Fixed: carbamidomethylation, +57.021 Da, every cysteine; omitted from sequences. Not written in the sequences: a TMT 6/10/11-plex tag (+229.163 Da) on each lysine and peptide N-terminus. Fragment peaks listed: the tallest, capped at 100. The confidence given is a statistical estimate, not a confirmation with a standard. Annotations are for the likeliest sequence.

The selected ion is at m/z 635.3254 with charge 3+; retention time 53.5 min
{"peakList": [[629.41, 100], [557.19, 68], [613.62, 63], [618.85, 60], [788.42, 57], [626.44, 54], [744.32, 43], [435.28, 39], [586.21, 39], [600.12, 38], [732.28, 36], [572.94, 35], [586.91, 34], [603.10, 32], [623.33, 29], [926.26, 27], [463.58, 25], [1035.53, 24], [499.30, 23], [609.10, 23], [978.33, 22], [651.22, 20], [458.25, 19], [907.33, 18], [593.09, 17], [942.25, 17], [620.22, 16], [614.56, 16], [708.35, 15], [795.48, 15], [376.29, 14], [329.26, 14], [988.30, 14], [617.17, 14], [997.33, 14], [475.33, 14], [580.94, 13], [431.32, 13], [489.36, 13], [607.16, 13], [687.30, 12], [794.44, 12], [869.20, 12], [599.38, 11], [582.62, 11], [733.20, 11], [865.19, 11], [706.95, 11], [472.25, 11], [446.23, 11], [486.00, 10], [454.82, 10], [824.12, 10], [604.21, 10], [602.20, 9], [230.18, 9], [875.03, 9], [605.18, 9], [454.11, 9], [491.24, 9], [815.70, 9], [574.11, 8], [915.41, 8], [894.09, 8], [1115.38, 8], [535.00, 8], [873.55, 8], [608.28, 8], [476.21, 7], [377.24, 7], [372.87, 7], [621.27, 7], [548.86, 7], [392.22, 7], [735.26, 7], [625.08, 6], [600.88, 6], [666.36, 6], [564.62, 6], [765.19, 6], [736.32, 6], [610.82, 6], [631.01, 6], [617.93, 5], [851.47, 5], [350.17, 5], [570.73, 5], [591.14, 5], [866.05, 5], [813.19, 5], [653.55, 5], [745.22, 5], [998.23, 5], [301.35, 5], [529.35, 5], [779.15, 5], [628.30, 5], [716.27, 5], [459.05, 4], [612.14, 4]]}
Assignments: 629.41 [p-H2O(3+)], 788.42 [y_14(2+)], 744.32 [b_5], 435.28 [y_7(2+)], 732.28 [y_6], 586.91 [b_9(2+)], 603.10 [y_5], 926.26 [y_8], 463.58 [y_8(2+)], 1035.53 [b_8], 499.30 [y_9(2+)], 609.10 [y_11(2+)], 978.33 [b_7], 651.22 [b_10(2+)], 907.33 [b_6], 708.35 [b_11(2+)], 329.26 [b_1], 997.33 [y_9], 580.94 [y_10(2+)], 687.30 [b_4], 869.20 [y_7], 733.20 [y_6+i], 865.19 [b_14(2+)], 604.21 [y_5+i], 815.70 [b_13(2+)], 666.36 [y_12(2+)], 745.22 [b_5+i], 998.23 [y_9+i]
ID: VPFNGYAGHENTNVR
Match probability: 0.99
Calculated monoisotopic mass: 1902.9539 Da; Error: +0.2 ppm; Explained intensity: 41%; Bond coverage: 12 of 14; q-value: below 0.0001; Protein's organism: Mus musculus; Neutral mass: 1902.954 Da

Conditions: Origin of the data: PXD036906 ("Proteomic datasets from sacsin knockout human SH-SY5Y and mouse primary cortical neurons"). The sample is from Mus musculus. Digestion enzyme: trypsin. Fragmentation was done with CID. The fragment scans are low resolution (about ±0.5 m/z).